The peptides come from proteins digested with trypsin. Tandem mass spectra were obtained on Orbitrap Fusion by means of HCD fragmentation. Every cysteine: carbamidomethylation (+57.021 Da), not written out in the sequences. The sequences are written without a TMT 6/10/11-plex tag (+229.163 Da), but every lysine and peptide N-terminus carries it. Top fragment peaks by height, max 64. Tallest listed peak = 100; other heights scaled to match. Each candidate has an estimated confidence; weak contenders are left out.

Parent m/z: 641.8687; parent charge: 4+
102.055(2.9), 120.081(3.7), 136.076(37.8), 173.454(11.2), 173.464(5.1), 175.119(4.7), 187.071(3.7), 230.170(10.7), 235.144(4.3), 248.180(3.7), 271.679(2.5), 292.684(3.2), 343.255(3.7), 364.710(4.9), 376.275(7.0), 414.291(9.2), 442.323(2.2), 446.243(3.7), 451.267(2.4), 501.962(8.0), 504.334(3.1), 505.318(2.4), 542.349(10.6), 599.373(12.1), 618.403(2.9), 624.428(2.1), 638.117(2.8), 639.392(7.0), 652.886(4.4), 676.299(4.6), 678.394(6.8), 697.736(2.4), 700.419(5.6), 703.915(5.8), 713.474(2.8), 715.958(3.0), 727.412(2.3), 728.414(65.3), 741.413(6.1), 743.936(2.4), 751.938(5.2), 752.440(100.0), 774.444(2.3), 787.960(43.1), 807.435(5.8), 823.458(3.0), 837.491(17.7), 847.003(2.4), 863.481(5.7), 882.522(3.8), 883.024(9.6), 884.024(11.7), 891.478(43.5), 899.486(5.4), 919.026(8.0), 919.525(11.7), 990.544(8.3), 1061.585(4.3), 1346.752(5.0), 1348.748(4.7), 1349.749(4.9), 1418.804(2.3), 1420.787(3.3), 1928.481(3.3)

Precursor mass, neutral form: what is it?
2563.446 Da [(m/z − 1.00728) × 4].

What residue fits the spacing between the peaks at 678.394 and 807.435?
The two peaks differ by 129.041; this matches glutamate (E), residue mass 129.043.

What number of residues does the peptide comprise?
18 residues long.

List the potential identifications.
LAQGEYVAPEKIENIYIR
Match probability: 99%

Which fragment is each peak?
175.119 = y1 | 451.267 = y3 | 678.394 = y5 | 807.435 = y6 | 639.392 = y8++ | 703.915 = y9++ | 752.440 = y10++ | 501.962 = y10+++ | 787.960 = y11++ | 837.491 = y12++ | 919.026 = y13++ | 741.413 = y17+++ | 343.255 = b1 | 414.291 = b2 | 542.349 = b3 | 599.373 = b4 | 728.414 = b5 | 891.478 = b6 | 990.544 = b7 | 1061.585 = b8 | 700.419 = a5 | 863.481 = a6 | 187.071 = GE internal | 102.055 = imm. E | 136.076 = imm. Y | 230.170 = whole tag | 919.525 = y13++ iso1

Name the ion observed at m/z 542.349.
m/z 542.349 corresponds to b3, i.e. the first 3 residues (LAQ), charge 1+.

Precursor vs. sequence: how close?
A theoretical m/z of 641.8677 puts the error at +1.6 ppm.

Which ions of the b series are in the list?
b1, b2, b3, b4, b5, b6, b7 and b8.

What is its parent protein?
Long-chain-fatty-acid--CoA ligase 6 (ACSL6, Q9UKU0), residues 562 to 579.